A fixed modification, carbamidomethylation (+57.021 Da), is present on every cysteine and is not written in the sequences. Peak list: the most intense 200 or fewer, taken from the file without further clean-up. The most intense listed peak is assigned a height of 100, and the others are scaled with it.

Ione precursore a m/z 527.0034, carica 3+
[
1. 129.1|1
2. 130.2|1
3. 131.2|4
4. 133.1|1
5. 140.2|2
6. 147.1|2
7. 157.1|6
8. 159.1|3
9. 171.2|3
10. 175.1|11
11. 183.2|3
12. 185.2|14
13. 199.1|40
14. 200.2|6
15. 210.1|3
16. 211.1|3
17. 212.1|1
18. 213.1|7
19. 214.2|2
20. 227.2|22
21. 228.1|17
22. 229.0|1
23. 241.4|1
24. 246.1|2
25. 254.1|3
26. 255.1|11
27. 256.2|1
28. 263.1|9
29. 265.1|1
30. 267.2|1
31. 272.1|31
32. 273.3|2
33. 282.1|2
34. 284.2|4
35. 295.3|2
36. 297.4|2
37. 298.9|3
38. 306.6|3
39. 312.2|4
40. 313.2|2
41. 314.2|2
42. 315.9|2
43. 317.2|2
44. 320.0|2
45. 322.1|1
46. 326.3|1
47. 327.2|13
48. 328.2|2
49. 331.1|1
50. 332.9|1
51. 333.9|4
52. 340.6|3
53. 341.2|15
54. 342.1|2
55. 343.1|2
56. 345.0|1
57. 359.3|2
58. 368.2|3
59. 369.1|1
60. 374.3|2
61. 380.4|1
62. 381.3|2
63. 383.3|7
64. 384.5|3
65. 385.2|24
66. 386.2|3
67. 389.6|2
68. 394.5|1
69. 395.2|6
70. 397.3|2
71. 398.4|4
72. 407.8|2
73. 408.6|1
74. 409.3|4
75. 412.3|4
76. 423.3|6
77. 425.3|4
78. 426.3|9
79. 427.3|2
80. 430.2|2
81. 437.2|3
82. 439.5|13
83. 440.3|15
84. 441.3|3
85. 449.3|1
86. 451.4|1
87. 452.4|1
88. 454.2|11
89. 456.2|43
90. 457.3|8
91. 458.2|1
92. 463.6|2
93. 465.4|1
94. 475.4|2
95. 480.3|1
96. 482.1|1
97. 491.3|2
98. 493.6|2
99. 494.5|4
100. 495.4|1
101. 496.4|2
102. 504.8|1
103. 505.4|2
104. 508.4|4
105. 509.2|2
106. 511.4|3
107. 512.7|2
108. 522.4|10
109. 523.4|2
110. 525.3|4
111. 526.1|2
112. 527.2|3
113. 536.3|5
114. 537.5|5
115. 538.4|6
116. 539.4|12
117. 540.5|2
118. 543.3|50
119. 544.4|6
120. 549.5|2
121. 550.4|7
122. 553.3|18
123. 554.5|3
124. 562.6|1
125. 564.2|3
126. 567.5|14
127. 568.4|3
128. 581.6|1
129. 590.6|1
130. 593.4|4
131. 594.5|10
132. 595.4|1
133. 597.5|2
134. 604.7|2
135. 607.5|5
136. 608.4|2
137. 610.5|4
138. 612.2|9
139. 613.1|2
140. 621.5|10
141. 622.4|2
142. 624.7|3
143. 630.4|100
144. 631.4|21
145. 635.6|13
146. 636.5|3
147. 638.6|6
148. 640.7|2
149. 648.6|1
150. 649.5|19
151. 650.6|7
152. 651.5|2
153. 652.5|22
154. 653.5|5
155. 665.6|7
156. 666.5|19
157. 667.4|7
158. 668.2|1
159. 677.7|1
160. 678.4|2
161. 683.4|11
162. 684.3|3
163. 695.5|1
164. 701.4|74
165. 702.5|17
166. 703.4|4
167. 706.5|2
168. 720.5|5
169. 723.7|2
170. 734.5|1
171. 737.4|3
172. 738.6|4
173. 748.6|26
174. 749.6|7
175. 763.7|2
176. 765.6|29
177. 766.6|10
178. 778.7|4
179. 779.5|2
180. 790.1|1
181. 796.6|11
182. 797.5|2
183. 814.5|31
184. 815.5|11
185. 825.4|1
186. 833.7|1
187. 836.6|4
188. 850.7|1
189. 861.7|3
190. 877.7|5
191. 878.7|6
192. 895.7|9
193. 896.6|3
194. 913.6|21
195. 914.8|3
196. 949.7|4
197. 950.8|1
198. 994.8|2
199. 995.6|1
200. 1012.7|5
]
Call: LLLNLVVIASSAIPR - almost certain, 99%
Formula: C73H131N19O19
Explained intensity: 54%
From protein: Histidine phosphotransferase (KEC54_08820, A0A1P8QWJ2)
Species: Methylorubrum extorquens
Residues the ladder does not order: L3-N4
Peak annotations: y1 (175.1), y2 (272.1), y3 (385.2), y4 (456.2), y5 (543.3), y6 (630.4), y7 (701.4), y8 (814.5), y9 (913.6), y10 (1012.7), b2 (227.2), b4 (454.2), b5 (567.5), b6 (666.5), b7 (765.6), b8 (878.7), b9 (949.7), y7-H2O (683.4), b6-NH3 (649.5), b7-NH3 (748.6), a2 (199.1), a5 (539.4), y3 13C (386.2), y5 13C (544.4), b5 13C (568.4), y6 13C (631.4), b6-NH3 13C (650.6), b6 13C (667.4), y7-H2O 13C (684.3), y7 13C (702.5), b7-NH3 13C (749.6), b7 13C (766.6), y8 13C (815.5), y9 13C (914.8), b9 13C (950.8)

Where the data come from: In terms of species, the sample is from Methylorubrum extorquens PA1. For digestion, trypsin was used. Instrument: Orbitrap Fusion, HCD. Expect fragment mass errors of up to 0.5 m/z.